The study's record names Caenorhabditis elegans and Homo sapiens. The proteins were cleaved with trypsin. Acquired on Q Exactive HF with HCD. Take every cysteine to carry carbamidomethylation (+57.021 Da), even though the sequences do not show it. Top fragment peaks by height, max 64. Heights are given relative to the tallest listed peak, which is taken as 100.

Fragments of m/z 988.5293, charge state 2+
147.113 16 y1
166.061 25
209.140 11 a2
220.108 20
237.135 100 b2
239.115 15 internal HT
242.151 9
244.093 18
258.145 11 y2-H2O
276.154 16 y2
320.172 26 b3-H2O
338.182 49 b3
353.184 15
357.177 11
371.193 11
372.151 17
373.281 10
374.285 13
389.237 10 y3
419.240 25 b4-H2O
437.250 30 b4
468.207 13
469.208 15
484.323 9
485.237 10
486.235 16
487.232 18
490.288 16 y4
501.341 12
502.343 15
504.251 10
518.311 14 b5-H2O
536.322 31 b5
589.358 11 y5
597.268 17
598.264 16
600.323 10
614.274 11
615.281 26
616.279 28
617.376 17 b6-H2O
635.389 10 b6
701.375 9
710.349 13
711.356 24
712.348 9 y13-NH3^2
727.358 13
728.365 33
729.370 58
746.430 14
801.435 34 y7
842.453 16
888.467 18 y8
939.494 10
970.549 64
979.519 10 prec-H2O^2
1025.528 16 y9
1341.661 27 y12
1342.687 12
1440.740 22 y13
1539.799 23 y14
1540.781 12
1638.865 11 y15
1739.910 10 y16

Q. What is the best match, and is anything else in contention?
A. VHTVVVSTQHSPDVTLEK (very strong, 99%)

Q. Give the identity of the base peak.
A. m/z 237.135 is b2: the first 2 residues (VH), charge 1+.

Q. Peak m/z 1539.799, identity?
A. The annotation at m/z 1539.799 is y14, which stands for the last 14 residues (VVSTQHSPDVTLEK), charge 1+.

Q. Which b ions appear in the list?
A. b2, b3, b4, b5 and b6.

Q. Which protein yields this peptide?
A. Probable S-adenosylmethionine synthase 1 (sams-1, O17680, Caenorhabditis elegans), residues 187 to 204.